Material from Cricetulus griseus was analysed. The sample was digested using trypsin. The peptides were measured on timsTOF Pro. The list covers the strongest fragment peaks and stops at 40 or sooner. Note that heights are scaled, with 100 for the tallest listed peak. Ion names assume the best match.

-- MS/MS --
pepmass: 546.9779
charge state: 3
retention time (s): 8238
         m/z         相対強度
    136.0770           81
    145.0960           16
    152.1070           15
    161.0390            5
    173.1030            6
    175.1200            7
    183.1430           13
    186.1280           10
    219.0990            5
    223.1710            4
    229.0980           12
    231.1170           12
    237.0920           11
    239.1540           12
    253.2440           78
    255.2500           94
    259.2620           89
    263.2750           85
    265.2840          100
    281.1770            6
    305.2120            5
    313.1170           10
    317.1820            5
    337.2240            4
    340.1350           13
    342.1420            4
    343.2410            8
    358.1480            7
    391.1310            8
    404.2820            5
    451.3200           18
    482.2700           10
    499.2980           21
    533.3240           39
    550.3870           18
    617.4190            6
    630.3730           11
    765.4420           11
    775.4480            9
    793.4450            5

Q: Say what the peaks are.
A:
* 175.1200 = y1
* 499.2980 = y4
* 775.4480 = y6
* 533.3240 = b2
* 630.3730 = b3
* 793.4450 = b4
* 482.2700 = y4-NH3
* 765.4420 = a4
* 136.0770 = Imm-Y
* 305.2120 = whole tag

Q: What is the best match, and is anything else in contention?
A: [TMTpro]-LDPYAYIPLNR - 0.99

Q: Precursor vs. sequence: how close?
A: The m/z calculates to 546.9773, so the error is +1.0 ppm.

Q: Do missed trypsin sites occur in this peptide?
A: It has none.

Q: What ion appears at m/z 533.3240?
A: m/z 533.3240 is labelled b2, which refers to the first 2 residues (LD), charge 1+.

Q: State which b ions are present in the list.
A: b2, b3 and b4.